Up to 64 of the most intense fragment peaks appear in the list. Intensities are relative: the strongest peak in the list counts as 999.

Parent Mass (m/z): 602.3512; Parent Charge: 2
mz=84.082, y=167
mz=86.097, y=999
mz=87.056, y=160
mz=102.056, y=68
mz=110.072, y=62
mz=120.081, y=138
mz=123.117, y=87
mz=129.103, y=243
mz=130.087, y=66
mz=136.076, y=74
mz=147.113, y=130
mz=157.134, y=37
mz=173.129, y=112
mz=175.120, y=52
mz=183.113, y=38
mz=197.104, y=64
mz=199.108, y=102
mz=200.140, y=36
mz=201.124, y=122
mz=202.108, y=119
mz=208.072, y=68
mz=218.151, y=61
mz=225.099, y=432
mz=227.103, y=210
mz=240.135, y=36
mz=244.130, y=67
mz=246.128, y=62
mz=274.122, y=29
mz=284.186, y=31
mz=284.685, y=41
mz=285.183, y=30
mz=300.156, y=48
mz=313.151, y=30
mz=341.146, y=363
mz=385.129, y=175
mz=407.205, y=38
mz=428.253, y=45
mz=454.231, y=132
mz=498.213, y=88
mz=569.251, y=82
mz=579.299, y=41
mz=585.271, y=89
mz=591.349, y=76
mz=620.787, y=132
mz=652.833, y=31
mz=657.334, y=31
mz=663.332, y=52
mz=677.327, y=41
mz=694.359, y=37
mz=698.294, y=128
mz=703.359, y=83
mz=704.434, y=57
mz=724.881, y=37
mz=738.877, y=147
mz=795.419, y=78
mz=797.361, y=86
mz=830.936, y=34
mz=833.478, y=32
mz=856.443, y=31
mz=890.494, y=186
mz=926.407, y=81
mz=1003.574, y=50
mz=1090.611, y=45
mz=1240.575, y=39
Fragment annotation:
ion	m/z
Imm-L/I	86.097
Imm-E	102.056
a2+	173.129
y1+	175.120
b2-H2O+	183.113
b2+	201.124
int IGE	300.156
y5+	591.349
y6+	704.434
y7+	833.478
y8+	890.494
y9+	1003.574
y10+	1090.611
Possible peptides:
1. ISIGEITTTLR (near certain, 99%)
PTMs: none; Chemical formula: C52H94N14O18; Precursor mass error: +0.7 ppm; Bond coverage: 7 of 10; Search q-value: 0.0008; Residues whose order the peaks leave open: T7-L10

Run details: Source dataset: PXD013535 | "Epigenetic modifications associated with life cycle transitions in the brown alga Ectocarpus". Sample from Ectocarpus siliculosus. Experimental condition: strain: Ec32; material: histones from isolated nuclei; extract: acid-extracted histones, SDS-PAGE gel band, protease digest. Proteins were digested with trypsin. MS2 spectra: HCD, acquired on Q Exactive HF-X.